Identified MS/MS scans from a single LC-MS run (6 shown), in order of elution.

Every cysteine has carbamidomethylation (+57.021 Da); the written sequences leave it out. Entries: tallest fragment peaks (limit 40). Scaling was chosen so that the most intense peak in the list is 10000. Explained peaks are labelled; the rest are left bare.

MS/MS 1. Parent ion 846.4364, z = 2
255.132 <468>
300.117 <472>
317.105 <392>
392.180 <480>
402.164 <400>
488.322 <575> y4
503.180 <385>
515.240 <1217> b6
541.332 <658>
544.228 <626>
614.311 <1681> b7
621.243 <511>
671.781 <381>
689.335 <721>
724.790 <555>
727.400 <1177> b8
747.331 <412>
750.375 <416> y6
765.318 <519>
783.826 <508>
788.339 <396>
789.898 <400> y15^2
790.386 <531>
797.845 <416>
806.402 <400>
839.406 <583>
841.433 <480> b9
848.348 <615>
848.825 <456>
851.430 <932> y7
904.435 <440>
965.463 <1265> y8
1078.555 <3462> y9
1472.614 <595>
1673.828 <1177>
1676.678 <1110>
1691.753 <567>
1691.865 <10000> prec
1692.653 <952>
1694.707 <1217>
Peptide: IGESGAVLNTDM(+15.99)TVIR (0.90)
Calculated monoisotopic mass: 1690.8560 Da
Protein's organism: Caulobacter vibrioides

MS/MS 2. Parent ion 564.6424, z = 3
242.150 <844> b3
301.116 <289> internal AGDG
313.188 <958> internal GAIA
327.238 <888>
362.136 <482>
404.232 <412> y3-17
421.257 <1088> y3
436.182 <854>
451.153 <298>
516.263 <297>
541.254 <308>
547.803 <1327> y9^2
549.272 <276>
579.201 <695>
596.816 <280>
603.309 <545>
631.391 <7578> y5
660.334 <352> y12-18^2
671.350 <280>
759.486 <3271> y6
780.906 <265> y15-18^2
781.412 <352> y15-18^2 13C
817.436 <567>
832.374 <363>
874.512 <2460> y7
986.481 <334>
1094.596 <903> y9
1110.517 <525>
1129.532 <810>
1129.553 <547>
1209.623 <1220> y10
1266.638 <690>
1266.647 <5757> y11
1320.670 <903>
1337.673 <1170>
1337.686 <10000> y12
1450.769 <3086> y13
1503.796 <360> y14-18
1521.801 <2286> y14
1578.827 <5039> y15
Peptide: IGAIAGDGYDKPIFVR (0.99)
Calculated monoisotopic mass: 1690.9043 Da
Protein's organism: Caulobacter vibrioides

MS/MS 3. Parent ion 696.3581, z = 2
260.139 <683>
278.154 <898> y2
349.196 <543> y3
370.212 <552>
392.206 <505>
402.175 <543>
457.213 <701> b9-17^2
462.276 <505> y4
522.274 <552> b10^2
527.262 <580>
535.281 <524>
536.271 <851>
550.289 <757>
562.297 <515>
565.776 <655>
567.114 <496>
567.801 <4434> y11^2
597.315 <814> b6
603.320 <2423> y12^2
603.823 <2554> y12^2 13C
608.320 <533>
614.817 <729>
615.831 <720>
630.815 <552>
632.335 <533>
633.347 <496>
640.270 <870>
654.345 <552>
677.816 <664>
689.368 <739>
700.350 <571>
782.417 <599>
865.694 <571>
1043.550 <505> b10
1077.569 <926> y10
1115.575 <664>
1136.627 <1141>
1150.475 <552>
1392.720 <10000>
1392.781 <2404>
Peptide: WAGPGKDFALAMK (0.99)
Calculated monoisotopic mass: 1390.7067 Da
Protein's organism: Caulobacter vibrioides

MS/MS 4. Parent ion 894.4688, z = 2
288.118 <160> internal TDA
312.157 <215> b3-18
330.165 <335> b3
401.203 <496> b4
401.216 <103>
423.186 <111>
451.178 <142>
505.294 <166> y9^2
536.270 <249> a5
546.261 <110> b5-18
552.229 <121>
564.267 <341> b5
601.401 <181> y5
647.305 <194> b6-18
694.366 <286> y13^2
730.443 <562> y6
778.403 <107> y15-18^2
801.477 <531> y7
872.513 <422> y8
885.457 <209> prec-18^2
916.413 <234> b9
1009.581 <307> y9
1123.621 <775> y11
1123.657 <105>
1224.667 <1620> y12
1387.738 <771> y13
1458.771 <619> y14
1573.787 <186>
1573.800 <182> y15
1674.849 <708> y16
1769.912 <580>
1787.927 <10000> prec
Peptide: LTDAYTGGHAAELLSLR (0.99)
Calculated monoisotopic mass: 1786.9214 Da
Protein's organism: Caulobacter vibrioides

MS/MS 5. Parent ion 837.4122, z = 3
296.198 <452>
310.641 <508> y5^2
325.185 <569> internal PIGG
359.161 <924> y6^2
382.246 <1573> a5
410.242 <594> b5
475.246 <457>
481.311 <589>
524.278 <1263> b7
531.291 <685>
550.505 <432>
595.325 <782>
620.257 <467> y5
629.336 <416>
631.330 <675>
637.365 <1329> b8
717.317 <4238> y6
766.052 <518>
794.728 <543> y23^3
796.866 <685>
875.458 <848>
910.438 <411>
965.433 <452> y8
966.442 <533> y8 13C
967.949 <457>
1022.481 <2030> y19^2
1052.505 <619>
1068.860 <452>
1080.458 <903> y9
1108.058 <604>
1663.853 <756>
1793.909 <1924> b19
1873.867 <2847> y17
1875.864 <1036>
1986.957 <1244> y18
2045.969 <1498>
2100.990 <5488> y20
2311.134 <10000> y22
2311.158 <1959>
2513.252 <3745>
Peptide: AGAPIGGIGTQSHLGLDFTPPGMCR (0.90)
Calculated monoisotopic mass: 2509.2206 Da
Protein's organism: Caulobacter vibrioides

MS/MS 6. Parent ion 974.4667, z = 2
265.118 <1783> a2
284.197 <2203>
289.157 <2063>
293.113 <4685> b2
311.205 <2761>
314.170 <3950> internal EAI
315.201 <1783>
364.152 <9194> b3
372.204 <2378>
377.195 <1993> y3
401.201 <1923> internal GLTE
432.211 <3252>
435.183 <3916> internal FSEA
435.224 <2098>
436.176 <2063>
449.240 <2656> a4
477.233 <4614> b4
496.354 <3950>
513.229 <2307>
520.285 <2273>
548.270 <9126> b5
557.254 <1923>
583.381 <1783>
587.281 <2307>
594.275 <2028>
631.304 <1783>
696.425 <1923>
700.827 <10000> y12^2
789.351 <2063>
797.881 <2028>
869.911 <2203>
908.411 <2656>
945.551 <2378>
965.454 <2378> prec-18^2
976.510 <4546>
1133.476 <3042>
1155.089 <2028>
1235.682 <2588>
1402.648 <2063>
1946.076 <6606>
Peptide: YEAIAPGLTEYFSEAMR (0.90)
Calculated monoisotopic mass: 1946.9084 Da
Protein's organism: Caulobacter vibrioides

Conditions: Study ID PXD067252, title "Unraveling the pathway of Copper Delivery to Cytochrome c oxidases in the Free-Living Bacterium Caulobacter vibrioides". Species sampled: Caulobacter vibrioides NA1000. Recorded for this sample: strain: NA1000; material: whole cells. Cleaved with trypsin. Which instrument? timsTOF Pro.